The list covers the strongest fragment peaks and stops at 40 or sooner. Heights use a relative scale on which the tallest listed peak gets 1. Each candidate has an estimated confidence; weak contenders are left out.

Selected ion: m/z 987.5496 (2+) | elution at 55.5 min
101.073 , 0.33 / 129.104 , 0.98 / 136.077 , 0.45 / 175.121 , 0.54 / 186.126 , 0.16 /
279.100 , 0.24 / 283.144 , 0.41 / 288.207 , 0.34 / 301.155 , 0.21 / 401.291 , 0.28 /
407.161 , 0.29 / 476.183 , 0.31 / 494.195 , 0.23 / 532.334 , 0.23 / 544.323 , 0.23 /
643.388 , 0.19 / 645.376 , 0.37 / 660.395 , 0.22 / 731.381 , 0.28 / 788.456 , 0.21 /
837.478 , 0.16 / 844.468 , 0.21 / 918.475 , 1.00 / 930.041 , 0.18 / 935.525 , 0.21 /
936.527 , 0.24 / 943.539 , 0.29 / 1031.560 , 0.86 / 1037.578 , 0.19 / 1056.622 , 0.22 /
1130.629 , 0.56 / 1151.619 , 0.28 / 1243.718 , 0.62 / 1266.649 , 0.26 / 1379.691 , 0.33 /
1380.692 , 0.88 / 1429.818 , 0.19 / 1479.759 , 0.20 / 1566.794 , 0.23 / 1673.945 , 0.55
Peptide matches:
  DGKPFSVLVLGTDTGALQR | 0.99
Modifications: none | Molecular formula: C87H144N24O28 | Calculated mass: 1973.0582 Da | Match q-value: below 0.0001 | Neutral mass: 1973.085 Da | Residues whose order the peaks leave open: G2-K3, P4-F5, S6-V7, G11-D13, G15-Q18
Interpreted peaks: {"y1 +R": 175.12, "y5": 544.32, "y6 +T": 645.38, "y9 +GTD": 918.48, "y10 +L": 1031.56, "y11 +V": 1130.63, "y12 +L": 1243.72, "y14 +SV": 1429.82, "y16 +PF": 1673.95, "y16(2+)": 837.48, "y18(2+) +GK": 930.04, "b3 +DGK": 301.16, "b7": 731.38, "b8 +L": 844.47, "b9 +V": 943.54, "b10 +L": 1056.62, "b3-H2O": 283.14, "int GK": 186.13, "int PFSVLV": 643.39, "imm. Q": 101.07}

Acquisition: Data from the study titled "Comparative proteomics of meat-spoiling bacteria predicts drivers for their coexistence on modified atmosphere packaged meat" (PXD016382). Experimental condition: material: bacterial cells; medium: meat simulation medium; time: exponential growth phase. Cleaved with trypsin. Note that the data were acquired on Q Exactive HF-X with HCD fragmentation.